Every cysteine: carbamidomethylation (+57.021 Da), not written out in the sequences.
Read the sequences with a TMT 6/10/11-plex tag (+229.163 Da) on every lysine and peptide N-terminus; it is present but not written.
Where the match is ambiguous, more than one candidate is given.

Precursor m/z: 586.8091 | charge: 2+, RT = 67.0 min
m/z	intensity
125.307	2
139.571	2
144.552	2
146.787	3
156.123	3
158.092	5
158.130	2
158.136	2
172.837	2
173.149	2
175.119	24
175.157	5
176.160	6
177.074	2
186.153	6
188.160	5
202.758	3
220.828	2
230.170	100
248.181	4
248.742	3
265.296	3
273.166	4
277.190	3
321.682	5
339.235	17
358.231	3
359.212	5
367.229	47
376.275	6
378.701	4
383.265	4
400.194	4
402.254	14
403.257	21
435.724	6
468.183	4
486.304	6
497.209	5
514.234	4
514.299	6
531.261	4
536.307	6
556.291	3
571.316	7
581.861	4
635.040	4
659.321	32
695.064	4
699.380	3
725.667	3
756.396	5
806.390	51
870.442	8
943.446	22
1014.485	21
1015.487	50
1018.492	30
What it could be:
* HFGAGGNQR, probability 99%
Modified residues: only the fixed ones; Mass error: -1.1 ppm; Intensity explained: 55%; Backbone bonds with an ion: 8 of 8; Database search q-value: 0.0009; From protein: Vacuolar protein sorting-associated protein 35 (VPS35, Q96QK1); Location: 516-524; Organism: Homo sapiens; Order not shown by the fragments: none
Matched peaks: intact tag at 230.170, y8+ at 806.390, b1+ at 367.229, y7+ at 659.321, y1+ at 175.119, a1+ at 339.235, b7+ at 870.442, b3+ at 571.316, b2+ at 514.299, a2+ at 486.304, b7++ at 435.724, b4++ at 321.682, b6+ at 756.396, y1-NH3+ at 158.092, y3-NH3+ at 400.194, b6++ at 378.701, y5+ at 531.261, y5-NH3+ at 514.234, b5+ at 699.380

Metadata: Sampled organism(s): Homo sapiens. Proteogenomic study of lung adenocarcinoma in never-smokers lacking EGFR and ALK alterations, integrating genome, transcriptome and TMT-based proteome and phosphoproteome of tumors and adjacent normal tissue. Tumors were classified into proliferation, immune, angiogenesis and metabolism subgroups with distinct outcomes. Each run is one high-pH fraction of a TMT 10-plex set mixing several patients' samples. Proteins were cut into peptides with trypsin. Instrument and fragmentation method: Q Exactive, HCD.